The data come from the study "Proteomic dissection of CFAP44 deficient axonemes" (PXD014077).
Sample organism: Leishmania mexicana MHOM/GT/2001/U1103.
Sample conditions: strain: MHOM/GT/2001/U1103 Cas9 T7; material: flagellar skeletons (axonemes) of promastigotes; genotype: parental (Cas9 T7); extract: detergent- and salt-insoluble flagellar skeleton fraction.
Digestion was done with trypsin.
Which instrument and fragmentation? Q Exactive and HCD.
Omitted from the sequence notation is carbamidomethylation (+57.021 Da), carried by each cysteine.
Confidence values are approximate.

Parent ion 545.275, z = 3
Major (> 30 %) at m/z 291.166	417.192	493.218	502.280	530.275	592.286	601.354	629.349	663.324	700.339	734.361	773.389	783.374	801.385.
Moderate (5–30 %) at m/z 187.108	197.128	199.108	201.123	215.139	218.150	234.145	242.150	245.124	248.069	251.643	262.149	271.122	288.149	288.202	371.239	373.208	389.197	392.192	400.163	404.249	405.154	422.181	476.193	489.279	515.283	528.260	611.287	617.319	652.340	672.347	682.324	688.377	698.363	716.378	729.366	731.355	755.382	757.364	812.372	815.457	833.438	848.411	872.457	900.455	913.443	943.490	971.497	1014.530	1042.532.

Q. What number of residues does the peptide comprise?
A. Peptide length = 17 residues.

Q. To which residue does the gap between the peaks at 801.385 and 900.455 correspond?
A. The residue mass of valine (V) is 99.068, which matches the gap of 99.070.

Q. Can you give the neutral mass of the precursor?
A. 1632.803 Da, found by subtracting 1.00728 from the m/z and multiplying the difference by 3.

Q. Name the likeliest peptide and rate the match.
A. {"TAGGRDAATVAAVACSR": "firm"}

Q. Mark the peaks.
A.
internal TV: 201.12
internal VAA: 242.15
y2-NH3: 245.12
internal CS: 248.07
y2: 262.15
b6-NH3²⁺: 271.12
b9-H2O²⁺: 392.19
y3-NH3: 405.15
y3: 422.18
y4-NH3: 476.19
y4: 493.22
y5: 592.29
b7-H2O: 611.29
y6: 663.32
a8: 672.35
b8-H2O: 682.32
b8: 700.34
y15²⁺: 731.36
y7: 734.36
a9: 773.39
b9-H2O: 783.37
b9: 801.39
y8: 833.44
a10: 872.46
b10: 900.46
a11: 943.49
b11: 971.50
a12: 1014.53
b12: 1042.53

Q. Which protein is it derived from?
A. Uncharacterized protein (LMXM_11_0890, E9ANN3), residues 304 to 320.